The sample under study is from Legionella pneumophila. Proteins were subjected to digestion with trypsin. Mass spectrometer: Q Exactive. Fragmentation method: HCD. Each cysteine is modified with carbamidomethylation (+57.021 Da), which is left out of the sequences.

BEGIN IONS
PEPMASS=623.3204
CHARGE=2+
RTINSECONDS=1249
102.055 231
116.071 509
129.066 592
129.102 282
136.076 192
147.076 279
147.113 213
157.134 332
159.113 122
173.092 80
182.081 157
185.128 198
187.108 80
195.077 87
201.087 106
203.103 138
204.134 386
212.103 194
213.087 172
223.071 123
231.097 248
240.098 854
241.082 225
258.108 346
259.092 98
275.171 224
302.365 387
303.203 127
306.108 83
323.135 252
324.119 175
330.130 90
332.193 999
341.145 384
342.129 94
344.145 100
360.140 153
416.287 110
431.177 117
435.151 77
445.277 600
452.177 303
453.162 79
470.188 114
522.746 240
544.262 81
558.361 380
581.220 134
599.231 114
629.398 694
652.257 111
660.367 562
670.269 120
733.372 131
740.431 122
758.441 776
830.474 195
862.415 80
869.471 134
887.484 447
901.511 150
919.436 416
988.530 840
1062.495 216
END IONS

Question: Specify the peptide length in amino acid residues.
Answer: 12 residues long.

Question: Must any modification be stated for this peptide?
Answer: No modifications to list.

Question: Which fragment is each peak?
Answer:
102.055  a1
129.066  int GA
129.102  y1-H2O
147.113  y1
157.134  int AL-CO
173.092  int EA-CO
185.128  int AL
187.108  y2-NH3
201.087  int EA
203.103  int TE-CO
204.134  y2
213.087  int TE-H2O
231.097  int TE
240.098  b2-H2O
241.082  b2-NH3
258.108  b2
259.092  int EE
275.171  y3
330.130  int EEA
332.193  y4
341.145  b3-H2O
342.129  b3-NH3
360.140  int TEE
431.177  int TEEA
445.277  y5
470.188  b4-H2O
558.361  y6
599.231  b5-H2O
629.398  y7
670.269  b6-H2O
740.431  y8-H2O
758.441  y8
869.471  y9-H2O
887.484  y9
988.530  y10

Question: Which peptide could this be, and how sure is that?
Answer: EQTEEALLGAGK
ID confidence: 99%
Also possible: none in contention

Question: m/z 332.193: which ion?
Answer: The signal at m/z 332.193 corresponds to y4, namely the last 4 residues (GAGK), charge 1+.

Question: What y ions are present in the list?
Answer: y1, y2, y3, y4, y5, y6, y7, y8, y9 and y10.

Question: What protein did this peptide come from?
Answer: Dot/Icm secretion system substrate (I8Y58_000288, A0AAN5KNR2), residues 470 to 481 (shared; other genes: 1).